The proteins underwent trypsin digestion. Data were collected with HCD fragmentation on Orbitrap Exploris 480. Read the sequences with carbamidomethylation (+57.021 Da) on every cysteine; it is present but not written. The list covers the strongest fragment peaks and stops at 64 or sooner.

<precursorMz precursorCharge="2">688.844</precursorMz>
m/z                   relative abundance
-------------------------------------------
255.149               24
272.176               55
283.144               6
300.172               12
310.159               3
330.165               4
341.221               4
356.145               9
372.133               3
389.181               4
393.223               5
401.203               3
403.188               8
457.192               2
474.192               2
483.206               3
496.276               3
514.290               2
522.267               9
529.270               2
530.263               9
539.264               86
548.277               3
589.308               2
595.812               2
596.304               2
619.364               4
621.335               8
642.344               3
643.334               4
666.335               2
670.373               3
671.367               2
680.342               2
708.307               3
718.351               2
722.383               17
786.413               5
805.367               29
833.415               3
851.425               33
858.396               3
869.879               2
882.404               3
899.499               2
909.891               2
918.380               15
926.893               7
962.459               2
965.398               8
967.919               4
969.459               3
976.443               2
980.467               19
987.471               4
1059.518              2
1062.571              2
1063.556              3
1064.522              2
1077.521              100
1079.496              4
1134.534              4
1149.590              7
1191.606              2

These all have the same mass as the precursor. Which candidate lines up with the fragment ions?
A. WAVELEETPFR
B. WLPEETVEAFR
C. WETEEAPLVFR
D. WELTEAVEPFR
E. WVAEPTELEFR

B, sequence WLPEETVEAFR.

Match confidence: almost certain, 99%
Peak annotations:
393.223,y3 +AFR
522.267,y4 +E
621.335,y5 +V
722.383,y6 +T
851.425,y7 +E
980.467,y8 +E
1077.521,y9 +P
539.264,y9(2+)
595.812,y10(2+) +L
300.172,b2 +WL
833.415,y7-H2O
962.459,y8-H2O
1059.518,y9-H2O
530.263,y9-H2O(2+)
272.176,a2
330.165,int(ETV)
356.145,int(PEE)
401.203,int(TVEA)
457.192,int(PEET)